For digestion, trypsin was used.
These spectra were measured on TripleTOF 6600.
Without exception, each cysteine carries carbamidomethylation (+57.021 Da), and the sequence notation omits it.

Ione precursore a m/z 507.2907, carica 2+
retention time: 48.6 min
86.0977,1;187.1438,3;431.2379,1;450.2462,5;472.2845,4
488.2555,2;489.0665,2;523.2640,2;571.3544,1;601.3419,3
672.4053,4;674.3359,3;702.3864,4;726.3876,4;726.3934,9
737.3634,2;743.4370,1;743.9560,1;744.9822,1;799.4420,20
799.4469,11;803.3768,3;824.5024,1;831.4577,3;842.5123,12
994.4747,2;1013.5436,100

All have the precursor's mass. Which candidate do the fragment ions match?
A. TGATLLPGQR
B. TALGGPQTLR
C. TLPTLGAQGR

Answer: C

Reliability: 99%
Labelled peaks:
imm. L/I 86.10
a2 187.14
y4 431.24
y5 488.26
y6 601.34
y7 702.39
y8 799.44